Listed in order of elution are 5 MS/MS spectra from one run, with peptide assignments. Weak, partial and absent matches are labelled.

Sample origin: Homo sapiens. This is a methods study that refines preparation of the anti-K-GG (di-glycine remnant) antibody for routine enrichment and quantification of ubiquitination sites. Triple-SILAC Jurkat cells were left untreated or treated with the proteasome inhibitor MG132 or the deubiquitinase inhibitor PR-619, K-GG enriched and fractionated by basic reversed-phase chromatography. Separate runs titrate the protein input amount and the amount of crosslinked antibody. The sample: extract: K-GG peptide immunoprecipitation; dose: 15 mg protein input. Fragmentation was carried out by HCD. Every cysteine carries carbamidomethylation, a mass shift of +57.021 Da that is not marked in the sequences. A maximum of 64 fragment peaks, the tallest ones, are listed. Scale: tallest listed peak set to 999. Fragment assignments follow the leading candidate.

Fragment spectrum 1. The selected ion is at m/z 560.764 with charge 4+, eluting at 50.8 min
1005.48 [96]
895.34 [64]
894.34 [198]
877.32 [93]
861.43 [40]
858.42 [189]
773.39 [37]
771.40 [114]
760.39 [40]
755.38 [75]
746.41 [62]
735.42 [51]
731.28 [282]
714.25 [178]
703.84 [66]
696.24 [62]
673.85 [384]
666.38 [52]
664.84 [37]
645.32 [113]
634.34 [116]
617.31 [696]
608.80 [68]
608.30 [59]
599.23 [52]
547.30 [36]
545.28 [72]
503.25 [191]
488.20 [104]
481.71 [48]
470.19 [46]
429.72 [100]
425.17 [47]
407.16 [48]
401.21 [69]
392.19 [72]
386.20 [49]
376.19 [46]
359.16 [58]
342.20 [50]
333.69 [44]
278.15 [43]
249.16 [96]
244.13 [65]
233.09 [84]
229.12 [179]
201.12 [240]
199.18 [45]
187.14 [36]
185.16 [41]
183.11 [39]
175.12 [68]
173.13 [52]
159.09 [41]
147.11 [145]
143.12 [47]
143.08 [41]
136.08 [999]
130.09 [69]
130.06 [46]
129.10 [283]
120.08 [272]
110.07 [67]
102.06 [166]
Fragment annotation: 102.06 imm E, 110.07 imm H, 120.08 imm F, 136.08 imm Y, 201.12 int LD-CO, 229.12 int LD, 244.13 b2, 342.20 int LDL, 359.16 b3, 376.19 int DLF, 407.16 int ENY, 470.19 b4-H2O, 488.20 b4, 599.23 b5-H2O, 608.80 y10-NH3²⁺, 617.31 y10²⁺, 714.25 b6-NH3, 731.28 b6, 877.32 b7-NH3, 894.34 b7
Proposed peptide: KDDEENYLDLFSHKN(deam)MKL (confidence 90%)
Chemical formula: C98H150N24O34S | Monoisotopic mass: 2239.0467 Da | Backbone bonds with an ion: 6 of 17

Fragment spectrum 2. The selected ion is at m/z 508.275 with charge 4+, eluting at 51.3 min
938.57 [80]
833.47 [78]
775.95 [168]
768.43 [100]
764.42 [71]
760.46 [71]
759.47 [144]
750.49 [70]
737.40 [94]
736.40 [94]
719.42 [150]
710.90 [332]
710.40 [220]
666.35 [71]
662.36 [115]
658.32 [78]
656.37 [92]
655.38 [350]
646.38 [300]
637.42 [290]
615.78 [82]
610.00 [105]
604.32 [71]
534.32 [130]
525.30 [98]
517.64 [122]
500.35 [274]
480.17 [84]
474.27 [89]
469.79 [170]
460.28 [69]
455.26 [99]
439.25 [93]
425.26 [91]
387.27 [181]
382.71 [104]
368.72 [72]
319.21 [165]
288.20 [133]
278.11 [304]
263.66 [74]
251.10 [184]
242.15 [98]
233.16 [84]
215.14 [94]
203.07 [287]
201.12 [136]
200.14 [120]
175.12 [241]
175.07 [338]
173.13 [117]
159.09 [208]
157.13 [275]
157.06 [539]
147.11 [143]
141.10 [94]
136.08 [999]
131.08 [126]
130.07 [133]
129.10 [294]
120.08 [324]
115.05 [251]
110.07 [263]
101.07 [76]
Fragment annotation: 110.07 imm H, 136.08 imm Y, 173.13 a2, 175.12 y1, 201.12 b2, 288.20 y2, 319.21 y5²⁺, 387.27 y3, 469.79 y8²⁺, 480.17 int SDYN, 500.35 y4, 525.30 y9-H2O²⁺, 534.32 y9²⁺, 637.42 y5, 710.90 y12-NH3²⁺, 719.42 y12²⁺, 750.49 y6, 938.57 y8
Proposed peptide: LSDYNIQ(deam)KESTLHLVLR (confidence 40%); or LSDYNIQKESTLHLVLR at M+1 (confidence 35%); or LSDYN(deam)IQKESTLHLVLR (confidence 15%)

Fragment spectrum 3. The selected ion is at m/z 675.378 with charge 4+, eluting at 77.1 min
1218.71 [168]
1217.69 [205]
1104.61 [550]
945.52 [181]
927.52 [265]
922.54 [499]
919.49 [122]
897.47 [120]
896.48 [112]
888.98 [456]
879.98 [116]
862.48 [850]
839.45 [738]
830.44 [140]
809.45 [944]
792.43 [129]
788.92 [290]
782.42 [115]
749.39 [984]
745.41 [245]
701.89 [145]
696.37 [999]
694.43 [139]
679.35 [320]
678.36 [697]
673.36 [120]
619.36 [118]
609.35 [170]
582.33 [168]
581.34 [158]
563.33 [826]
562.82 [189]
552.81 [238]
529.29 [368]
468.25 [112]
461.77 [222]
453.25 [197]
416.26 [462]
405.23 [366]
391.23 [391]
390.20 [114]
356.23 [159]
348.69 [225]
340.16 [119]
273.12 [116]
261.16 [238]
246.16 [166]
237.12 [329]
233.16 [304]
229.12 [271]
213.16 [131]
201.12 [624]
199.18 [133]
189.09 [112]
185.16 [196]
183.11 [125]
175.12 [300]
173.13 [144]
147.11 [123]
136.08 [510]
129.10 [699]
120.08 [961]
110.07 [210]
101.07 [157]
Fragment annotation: 101.07 imm Q, 120.08 imm F, 185.16 int LV-CO, 189.09 int TS, 201.12 a2, 213.16 int LV, 229.12 b2, 348.69 b6²⁺, 405.23 b7²⁺, 461.77 b8²⁺, 468.25 int KPQN, 552.81 b10-H2O²⁺, 582.33 b5, 678.36 b6-H2O, 679.35 b6-NH3, 696.37 b6, 745.41 y14²⁺, 788.92 y15²⁺, 792.43 b7-NH3, 809.45 b7, 839.45 y16²⁺, 862.48 y8, 879.98 y17-H2O²⁺, 888.98 y17²⁺, 922.54 b8, 945.52 y18²⁺
Proposed peptide: DLKPQNILVTSSGQ(deam)IKLADFGLARI (confidence 90%)
Chemical formula: C121H204N32O37 | Monoisotopic mass: 2697.5065 Da | Backbone bonds with an ion: 9 of 24

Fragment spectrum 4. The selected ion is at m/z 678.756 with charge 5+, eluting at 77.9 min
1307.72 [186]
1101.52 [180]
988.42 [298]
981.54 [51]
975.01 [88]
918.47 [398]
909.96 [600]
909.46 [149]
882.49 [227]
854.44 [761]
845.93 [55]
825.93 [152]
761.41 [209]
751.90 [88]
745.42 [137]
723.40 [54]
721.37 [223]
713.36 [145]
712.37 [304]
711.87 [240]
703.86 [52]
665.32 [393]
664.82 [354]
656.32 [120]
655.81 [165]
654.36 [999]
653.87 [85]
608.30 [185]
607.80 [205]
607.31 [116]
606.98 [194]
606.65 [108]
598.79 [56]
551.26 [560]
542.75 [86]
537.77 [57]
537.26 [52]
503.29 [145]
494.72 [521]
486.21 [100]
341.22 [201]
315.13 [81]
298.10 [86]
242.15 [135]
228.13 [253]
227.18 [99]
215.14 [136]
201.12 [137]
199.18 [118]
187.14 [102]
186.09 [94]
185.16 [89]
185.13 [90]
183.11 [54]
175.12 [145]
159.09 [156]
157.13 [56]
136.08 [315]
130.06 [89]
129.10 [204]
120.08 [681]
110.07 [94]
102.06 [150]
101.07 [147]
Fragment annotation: 101.07 a1, 102.06 imm E, 110.07 imm H, 136.08 imm Y, 157.13 int IA-CO, 183.11 int SL-H2O, 185.13 int IA, 186.09 int QG, 199.18 int IL-CO, 201.12 int SL, 227.18 int IL, 228.13 int LN, 242.15 int IQ, 315.13 int QGE, 341.22 int ILN, 486.21 b8-NH3²⁺, 494.72 b8²⁺, 542.75 b9-NH3²⁺, 551.26 b9²⁺, 598.79 b10-H2O²⁺, 607.80 b10²⁺, 654.36 y11²⁺, 655.81 b11-H2O²⁺, 656.32 b11-NH3²⁺, 664.82 b11²⁺, 665.32 b11²⁺ 13C, 711.87 y12²⁺, 712.37 b12-H2O²⁺, 721.37 b12²⁺, 761.41 y13²⁺, 825.93 y14²⁺, 845.93 y15-NH3²⁺, 854.44 y15²⁺, 909.46 y16-H2O²⁺, 909.96 y16-NH3²⁺, 918.47 y16²⁺, 975.01 y17²⁺, 988.42 b8, 1101.52 b9, 1307.72 y11
Proposed peptide: QTNHCYIAILNIIQGEVDPTQ(deam)VHKSLQRI (confidence 45%); or QTNHCYIAILNIIQGEVDPTQVHKSLQ(deam)RI (confidence 40%)

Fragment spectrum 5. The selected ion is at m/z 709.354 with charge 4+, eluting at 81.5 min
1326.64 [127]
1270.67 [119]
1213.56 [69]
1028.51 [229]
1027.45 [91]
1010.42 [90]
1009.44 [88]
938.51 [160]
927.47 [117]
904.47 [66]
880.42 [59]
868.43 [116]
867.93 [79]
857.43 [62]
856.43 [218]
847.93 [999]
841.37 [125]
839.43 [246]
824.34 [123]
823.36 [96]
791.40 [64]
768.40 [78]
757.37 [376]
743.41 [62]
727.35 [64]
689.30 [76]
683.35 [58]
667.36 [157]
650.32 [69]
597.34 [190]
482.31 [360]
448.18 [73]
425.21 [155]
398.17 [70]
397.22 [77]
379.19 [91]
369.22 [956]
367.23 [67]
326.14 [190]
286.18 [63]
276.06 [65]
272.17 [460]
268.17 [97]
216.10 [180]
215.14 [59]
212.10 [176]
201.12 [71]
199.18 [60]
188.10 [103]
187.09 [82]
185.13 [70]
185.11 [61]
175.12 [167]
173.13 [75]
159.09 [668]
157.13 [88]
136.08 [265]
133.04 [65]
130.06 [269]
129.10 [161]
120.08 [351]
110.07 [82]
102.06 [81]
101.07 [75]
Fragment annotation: 120.08 imm F, 133.04 imm C(cam), 136.08 imm Y, 159.09 imm W, 175.12 y1, 185.11 y3²⁺, 212.10 int PN, 272.17 y2, 276.06 int CD, 326.14 int PNN, 369.22 y3, 379.19 y6²⁺, 398.17 int SYF, 425.21 int PNNV, 482.31 y4, 597.34 y5, 757.37 y6, 823.36 b7-NH3, 856.43 y7, 927.47 y8, 1028.51 y9
Proposed peptide: (ac)-KNSSYFADWLPNNVKTAVCDIPPR (confidence 90%)
Chemical formula: C127H192N34O38S | Monoisotopic mass: 2833.3857 Da | Backbone bonds with an ion: 9 of 23